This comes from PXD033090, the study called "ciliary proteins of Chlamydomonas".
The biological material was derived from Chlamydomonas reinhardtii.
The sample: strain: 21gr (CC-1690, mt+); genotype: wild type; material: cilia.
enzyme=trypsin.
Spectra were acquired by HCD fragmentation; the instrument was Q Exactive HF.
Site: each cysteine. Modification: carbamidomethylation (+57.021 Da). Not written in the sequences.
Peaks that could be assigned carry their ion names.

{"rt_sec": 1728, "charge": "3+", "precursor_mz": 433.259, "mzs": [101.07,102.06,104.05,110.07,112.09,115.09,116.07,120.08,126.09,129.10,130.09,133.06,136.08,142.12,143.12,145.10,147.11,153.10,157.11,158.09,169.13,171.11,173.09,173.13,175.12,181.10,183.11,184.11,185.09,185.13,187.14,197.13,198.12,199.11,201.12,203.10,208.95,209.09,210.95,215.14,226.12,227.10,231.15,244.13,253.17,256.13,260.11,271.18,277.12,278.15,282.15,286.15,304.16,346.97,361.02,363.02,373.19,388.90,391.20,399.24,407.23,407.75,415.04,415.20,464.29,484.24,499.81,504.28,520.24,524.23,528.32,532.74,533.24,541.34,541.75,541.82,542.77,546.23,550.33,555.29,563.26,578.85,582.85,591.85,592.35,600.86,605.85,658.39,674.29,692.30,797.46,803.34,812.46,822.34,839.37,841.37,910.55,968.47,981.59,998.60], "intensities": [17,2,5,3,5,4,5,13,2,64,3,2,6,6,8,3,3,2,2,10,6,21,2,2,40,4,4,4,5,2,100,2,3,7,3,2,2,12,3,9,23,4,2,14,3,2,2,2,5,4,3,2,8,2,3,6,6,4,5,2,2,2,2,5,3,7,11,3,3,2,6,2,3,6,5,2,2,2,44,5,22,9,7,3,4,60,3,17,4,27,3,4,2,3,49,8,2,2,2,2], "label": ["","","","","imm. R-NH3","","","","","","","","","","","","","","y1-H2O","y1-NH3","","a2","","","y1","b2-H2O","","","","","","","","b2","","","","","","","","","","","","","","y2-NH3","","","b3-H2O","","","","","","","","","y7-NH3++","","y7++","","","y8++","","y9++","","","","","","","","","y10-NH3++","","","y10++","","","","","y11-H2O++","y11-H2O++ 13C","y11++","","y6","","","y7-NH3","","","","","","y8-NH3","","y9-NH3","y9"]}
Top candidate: PTTALRPTTALR, probability 99%
Chemical formula: C56H100N18O17
Monoisotopic mass: 1296.7514 Da
Backbone bonds with an ion: 7 of 11
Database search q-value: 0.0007
Source protein: 1,3-beta-glucan synthase (CHLRE_13g574900v5, A0A2K3CZX6)
Protein positions: 2254-2265
Residues whose order the peaks leave open: P7-L11